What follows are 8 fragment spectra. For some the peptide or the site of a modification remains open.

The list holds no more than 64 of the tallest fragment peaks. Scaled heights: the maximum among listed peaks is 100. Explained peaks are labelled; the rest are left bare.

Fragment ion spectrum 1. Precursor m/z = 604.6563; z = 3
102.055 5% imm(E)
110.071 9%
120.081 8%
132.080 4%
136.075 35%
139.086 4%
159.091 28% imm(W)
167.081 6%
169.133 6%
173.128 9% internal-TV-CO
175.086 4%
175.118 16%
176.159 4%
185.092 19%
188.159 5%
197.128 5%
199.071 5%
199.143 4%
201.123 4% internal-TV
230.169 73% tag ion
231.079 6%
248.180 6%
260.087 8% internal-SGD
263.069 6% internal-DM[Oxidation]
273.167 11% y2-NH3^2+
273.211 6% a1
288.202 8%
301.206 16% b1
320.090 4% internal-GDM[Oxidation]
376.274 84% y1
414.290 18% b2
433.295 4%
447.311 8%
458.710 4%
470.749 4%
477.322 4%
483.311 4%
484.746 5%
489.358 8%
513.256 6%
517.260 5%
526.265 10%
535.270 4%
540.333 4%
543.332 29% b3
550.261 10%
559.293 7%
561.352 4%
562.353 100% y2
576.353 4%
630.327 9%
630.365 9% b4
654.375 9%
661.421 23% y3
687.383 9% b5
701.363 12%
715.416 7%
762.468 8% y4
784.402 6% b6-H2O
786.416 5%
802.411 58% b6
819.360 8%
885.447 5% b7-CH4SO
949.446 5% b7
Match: [TMT6plex]-ALESGDM[Oxidation]TTVWK[TMT6plex] (prob. 99%)
Calculated monoisotopic mass: 1810.9541 Da; Mass error: -3.9 ppm; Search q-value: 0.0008; Neutral mass: 1810.947 Da

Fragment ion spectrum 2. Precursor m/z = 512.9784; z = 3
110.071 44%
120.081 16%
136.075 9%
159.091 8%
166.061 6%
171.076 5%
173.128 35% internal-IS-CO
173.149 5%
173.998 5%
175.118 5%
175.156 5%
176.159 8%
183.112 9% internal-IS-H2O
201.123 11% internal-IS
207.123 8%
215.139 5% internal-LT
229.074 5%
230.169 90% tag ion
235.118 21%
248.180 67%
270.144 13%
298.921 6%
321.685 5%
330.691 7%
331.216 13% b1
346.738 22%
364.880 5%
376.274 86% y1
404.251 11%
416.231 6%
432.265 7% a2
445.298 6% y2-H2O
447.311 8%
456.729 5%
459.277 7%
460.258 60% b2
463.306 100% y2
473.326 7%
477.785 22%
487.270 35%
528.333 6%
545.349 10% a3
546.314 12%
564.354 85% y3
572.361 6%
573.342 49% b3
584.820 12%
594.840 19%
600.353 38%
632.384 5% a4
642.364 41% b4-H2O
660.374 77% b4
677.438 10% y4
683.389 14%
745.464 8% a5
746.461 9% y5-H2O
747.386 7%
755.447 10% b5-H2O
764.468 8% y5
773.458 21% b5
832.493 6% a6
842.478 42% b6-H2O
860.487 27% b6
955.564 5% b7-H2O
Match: [TMT6plex]-TEISLSLTSK[TMT6plex] (prob. 99%)
Calculated monoisotopic mass: 1535.9176 Da; Mass error: -2.8 ppm; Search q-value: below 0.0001; Neutral mass: 1535.913 Da

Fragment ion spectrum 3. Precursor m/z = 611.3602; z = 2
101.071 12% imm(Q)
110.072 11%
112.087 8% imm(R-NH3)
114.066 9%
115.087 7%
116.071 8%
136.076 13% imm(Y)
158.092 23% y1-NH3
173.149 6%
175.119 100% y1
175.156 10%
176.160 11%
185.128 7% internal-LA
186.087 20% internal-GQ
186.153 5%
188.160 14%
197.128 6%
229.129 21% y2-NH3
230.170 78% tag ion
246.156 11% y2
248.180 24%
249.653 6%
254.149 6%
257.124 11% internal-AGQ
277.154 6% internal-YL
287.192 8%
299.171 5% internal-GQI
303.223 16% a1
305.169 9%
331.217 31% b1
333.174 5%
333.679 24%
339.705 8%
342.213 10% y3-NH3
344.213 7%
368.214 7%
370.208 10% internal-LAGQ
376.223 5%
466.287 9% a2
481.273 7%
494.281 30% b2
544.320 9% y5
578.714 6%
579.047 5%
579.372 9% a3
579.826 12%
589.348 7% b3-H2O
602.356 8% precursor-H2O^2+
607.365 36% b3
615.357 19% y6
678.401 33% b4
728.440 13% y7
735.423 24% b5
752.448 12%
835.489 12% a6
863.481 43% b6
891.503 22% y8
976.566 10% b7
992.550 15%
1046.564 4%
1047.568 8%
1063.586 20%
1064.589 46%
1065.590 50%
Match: [TMT6plex]-TYLAGQIAR (prob. 99%)
Calculated monoisotopic mass: 1220.7080 Da; Mass error: -1.8 ppm; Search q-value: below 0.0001; Neutral mass: 1220.706 Da

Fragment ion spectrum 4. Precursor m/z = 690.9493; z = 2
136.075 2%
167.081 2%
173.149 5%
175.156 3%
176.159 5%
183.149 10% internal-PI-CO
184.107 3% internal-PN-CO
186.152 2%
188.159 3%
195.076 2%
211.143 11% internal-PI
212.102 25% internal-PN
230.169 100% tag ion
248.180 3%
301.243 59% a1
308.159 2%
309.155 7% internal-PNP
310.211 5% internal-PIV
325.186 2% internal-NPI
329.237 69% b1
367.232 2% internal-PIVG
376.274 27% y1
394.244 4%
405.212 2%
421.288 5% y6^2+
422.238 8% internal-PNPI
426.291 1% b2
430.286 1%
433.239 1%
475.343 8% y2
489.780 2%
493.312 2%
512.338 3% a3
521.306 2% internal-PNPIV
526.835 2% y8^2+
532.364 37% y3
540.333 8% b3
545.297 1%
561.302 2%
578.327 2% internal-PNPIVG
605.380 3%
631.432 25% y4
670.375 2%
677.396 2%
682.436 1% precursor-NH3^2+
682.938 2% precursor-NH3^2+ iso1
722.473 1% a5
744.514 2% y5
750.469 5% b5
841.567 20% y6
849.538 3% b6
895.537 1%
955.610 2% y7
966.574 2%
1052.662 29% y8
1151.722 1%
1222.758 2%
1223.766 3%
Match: [TMT6plex]-VPNPIVGVK[TMT6plex] (prob. 99%)
Calculated monoisotopic mass: 1379.8906 Da; Mass error: -4.8 ppm; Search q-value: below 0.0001; Neutral mass: 1379.884 Da

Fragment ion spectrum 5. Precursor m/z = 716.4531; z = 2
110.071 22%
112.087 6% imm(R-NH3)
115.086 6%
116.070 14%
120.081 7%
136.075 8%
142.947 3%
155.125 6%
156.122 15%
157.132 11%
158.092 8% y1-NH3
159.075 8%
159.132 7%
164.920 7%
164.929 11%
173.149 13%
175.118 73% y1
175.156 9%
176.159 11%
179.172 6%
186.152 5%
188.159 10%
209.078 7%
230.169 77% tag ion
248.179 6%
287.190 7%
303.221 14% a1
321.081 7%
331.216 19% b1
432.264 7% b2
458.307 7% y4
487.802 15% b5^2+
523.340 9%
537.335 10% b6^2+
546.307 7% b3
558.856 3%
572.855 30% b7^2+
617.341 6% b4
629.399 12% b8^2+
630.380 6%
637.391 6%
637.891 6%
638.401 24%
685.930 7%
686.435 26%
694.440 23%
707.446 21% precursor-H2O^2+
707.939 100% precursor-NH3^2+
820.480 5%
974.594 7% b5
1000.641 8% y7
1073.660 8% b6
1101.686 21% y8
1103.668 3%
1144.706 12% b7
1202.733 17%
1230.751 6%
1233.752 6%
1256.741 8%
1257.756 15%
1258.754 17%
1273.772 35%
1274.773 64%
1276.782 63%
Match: [TMT6plex]-TTNAK[TMT6plex]VALR (prob. 99%)
Calculated monoisotopic mass: 1430.8975 Da; Mass error: -4.1 ppm; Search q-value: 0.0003; Neutral mass: 1430.892 Da

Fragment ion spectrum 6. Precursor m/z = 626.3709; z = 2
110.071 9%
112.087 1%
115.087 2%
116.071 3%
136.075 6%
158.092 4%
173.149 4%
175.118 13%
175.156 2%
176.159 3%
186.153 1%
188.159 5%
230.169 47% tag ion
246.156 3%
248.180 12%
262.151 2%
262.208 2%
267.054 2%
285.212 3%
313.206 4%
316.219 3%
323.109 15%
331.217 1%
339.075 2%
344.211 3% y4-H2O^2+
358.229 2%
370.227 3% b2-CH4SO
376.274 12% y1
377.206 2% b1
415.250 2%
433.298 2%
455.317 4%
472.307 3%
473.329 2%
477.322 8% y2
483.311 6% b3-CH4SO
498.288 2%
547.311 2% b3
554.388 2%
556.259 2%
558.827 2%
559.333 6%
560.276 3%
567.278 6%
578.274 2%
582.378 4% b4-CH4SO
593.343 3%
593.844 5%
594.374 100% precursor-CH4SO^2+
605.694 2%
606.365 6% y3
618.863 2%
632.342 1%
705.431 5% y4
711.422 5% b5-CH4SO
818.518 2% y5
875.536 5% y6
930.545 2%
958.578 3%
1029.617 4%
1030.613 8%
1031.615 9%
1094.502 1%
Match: [TMT6plex]-M[Oxidation]GLVETK[TMT6plex] (prob. 90%)
Calculated monoisotopic mass: 1250.7310 Da; Mass error: -3.0 ppm; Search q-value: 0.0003; Neutral mass: 1250.727 Da

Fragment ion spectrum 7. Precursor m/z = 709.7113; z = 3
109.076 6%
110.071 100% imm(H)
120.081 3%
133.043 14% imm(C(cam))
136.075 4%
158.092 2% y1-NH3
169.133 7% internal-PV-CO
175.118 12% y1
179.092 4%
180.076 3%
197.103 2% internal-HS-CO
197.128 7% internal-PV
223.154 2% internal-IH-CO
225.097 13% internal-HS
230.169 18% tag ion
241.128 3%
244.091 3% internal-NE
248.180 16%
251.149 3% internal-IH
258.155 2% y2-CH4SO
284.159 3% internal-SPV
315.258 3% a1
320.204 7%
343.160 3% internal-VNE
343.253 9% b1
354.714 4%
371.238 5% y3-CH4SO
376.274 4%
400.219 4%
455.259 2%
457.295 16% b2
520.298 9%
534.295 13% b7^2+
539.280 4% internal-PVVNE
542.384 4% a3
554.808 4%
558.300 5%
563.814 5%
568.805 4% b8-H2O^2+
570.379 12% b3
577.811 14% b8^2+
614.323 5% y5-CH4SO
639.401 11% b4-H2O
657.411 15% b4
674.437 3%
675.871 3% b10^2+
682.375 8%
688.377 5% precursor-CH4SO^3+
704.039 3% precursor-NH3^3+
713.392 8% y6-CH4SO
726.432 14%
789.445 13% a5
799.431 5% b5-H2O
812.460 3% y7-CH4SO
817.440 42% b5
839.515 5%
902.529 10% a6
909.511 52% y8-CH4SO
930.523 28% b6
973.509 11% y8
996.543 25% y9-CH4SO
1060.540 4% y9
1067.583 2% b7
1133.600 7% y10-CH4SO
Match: [TMT6plex]-LNLSC[Carbamidomethyl]IHSPVVNELM[Oxidation]R (prob. 99%)
Calculated monoisotopic mass: 2126.1179 Da; Mass error: -2.7 ppm; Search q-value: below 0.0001; Neutral mass: 2126.112 Da

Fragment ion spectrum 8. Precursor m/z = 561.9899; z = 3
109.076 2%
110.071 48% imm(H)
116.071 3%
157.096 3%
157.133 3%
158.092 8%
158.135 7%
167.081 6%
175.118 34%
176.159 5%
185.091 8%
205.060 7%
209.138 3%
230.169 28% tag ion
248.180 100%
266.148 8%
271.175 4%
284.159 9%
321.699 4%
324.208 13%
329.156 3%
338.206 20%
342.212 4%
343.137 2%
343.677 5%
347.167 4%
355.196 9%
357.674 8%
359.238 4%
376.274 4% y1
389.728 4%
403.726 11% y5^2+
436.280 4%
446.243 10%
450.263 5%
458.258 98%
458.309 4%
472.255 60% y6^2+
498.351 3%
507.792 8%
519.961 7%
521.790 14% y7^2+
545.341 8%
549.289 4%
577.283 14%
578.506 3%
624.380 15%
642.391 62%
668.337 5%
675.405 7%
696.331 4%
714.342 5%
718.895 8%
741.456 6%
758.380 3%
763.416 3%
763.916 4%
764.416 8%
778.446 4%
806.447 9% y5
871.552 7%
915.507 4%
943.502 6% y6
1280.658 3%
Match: [TMT6plex]-LGELVHNGC[Carbamidomethyl]VK[TMT6plex] (prob. 80%) or other (prob. 20%)
Neutral mass: 1682.948 Da

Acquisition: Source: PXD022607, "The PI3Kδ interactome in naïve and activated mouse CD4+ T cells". The material is from Mus musculus. Experimental condition: material: CD4+ T cell blasts; extract: streptavidin affinity purification; mixed: p110δ-AviTag vs control pull-down, unstimulated vs TCR-stimulated. Protease: trypsin. Instrument: Q Exactive Plus (fragmentation by HCD).